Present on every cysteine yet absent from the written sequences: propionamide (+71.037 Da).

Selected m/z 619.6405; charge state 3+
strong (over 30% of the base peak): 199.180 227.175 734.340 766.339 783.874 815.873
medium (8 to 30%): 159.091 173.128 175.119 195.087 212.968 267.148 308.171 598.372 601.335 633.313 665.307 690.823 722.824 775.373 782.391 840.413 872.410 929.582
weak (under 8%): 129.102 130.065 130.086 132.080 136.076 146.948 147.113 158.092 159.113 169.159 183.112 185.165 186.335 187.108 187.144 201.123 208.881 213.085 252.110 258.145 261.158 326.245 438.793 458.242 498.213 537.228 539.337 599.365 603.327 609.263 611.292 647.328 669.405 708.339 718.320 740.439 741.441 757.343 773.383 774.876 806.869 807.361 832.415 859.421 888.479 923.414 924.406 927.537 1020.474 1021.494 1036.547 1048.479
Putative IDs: {"LLVSDSYRPGWM(+15.99)NFR": "99%"}
Modified residues: oxidation on M12
Molecular formula: C84H125N23O23S
Calculated monoisotopic mass: 1855.9039 Da
Bond coverage: 7 of 14
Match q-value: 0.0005
Observed mass: 1855.900 Da
Stretches of unproven order: S6-R8, P9-F14
Peaks accounted for:
y1	175.119
y7	923.414
y10 2+	665.307
y11 2+	722.824
y12 2+	766.339
y13 2+	815.873
y14 2+	872.410
b2	227.175
b3	326.245
y1-NH3	158.092
y7-CH4SO	859.421
y10-CH4SO 2+	633.313
y11-CH4SO 2+	690.823
y12-CH4SO 2+	734.340
y12-H2O 2+	757.343
y13-CH4SO 2+	783.874
y13-H2O 2+	806.869
y13-NH3 2+	807.361
y14-CH4SO 2+	840.413
a2	199.180
internal VS-CO	159.113
internal VS	187.108
imm(Y)	136.076
imm(W)	159.091
Probable second peptide in the scan: HNVM(+15.99)ISTEWAAPNVLR (3+), giving b2 252.110, b4 498.213, b5 611.292, y6 669.405, y7 740.439

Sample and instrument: The material is from Bos taurus. Recorded for this sample: strain: German Holstein; material: kidney cortex and medulla; medium: total mixed ration, 15% crude protein. The proteins were cleaved with trypsin. MS/MS acquired on Q Exactive HF.